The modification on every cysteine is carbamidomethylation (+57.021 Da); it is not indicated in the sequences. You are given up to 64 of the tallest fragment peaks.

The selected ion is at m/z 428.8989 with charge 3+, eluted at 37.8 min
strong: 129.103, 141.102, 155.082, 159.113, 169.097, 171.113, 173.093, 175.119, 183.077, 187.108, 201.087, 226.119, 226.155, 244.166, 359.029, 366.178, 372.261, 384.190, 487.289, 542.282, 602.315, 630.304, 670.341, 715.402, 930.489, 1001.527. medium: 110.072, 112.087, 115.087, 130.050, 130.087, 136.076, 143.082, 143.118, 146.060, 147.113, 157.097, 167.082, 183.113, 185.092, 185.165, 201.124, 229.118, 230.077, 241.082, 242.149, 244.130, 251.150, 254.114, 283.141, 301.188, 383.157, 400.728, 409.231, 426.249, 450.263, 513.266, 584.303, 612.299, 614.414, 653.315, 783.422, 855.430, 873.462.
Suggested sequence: VSPAGGTLDDKPK - 0.99
Modifications: none
Molecular formula: C55H93N15O20
Calculated mass: 1283.6721 Da
Cleavages seen: 10 of 12
Protein: HMG box transcription factor BBX (BBX, Q8WY36)
Position in protein: 843-855
Neutral mass: 1283.675 Da
Assignments: 147.113 is y1 +K, 244.166 is y2 +P, 372.261 is y3 +K, 487.289 is y4 +D, 602.315 is y5 +D, 715.402 is y6 +L, 873.462 is y8 +GT, 930.489 is y9 +G, 1001.527 is y10 +A, 187.108 is b2 +VS, 129.103 is y1-H2O, 130.087 is y1-NH3, 226.155 is y2-H2O, 584.303 is y5-H2O, 169.097 is b2-H2O, 159.113 is a2, 226.119 is internal PAG, 283.141 is internal PAGG, 384.190 is internal PAGGT

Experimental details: Derived from Homo sapiens. HEK293T cell lysate digested and fractionated offline into 12 fractions; each fraction analysed by LC-MS/MS on a Q Exactive in duplicate (A/B). Conditions of this sample: strain: HEK293T; material: cells; method: Q Exactive, data-dependent MS/MS. The proteins underwent trypsin digestion. Fragmentation method: HCD.